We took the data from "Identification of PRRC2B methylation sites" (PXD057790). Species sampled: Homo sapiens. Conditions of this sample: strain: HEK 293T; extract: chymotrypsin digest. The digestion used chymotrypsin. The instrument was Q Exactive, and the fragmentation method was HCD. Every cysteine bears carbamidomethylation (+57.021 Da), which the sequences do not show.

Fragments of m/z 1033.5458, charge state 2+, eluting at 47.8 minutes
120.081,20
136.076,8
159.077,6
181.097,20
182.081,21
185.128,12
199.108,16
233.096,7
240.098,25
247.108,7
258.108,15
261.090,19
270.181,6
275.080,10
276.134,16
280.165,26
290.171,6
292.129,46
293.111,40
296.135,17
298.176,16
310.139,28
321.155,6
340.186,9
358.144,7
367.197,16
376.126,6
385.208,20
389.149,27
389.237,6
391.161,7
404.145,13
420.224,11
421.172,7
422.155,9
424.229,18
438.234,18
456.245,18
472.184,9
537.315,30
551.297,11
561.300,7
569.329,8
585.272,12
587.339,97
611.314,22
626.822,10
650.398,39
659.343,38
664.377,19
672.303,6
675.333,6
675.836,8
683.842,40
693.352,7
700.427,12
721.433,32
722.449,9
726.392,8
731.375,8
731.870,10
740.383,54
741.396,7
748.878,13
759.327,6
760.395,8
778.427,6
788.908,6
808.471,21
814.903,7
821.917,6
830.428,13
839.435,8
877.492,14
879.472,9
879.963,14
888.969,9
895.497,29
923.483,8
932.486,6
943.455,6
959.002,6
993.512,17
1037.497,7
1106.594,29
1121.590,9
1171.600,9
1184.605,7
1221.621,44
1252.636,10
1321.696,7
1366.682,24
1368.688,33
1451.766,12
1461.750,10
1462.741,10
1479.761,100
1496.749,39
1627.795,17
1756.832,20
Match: SAHKIIASSPEMNLPTVSAL - fairly high, 90%
PTMs: none | Bonds covered: 16 of 19 | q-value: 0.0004 | Protein match: Pyrroline-5-carboxylate reductase 2 (PYCR2, Q96C36) | Residues: 26-45 | Order not fixed by the main ion series: S1-A2, P10-E11, A19-L20
What each peak is:
- 1479.76: b14
- 587.34: y6
- 740.38: b14^2+
- 683.84: b13^2+
- 650.40: b6
- 721.43: b7
- 537.32: b5
- 895.50: b9
- 280.17: internal-PTV-18
- 1366.68: b13
- 808.47: b8
- 181.10: internal-PT-18
- 385.21: internal-PTVS
- 261.09: internal-EM
- 456.25: internal-PTVSA
- 424.23: b4
- 296.14: b3
- 298.18: internal-PTV
- 199.11: internal-PT
- 879.96: b17-18^2+
- 877.49: b9-18
- 830.43: b16-18^2+
- 185.13: y2-18
- 585.27: internal-PEMNL
- 1451.77: a14
- 700.43: y7
- 626.82: b12^2+
- 1462.74: b14-17
- 731.87: b14-17^2+
- 1461.75: b14-18
- 1252.64: b12
- 472.18: internal-PEMN
- 888.97: b17^2+
- 1171.60: y11
- 1121.59: b11
- 731.38: b14-18^2+
- 839.44: b16^2+
- 569.33: y6-18
- 923.48: b18-18^2+
- 675.84: b13-17^2+ M+1
- 561.30: b11^2+
- 358.14: internal-PEM
- 233.10: internal-EM-28
- 959.00: b19-18^2+
- 290.17: y3
- 932.49: b18^2+
- 159.08: b2
- 675.33: b13-17^2+
- 389.24: y4
- 788.91: b15^2+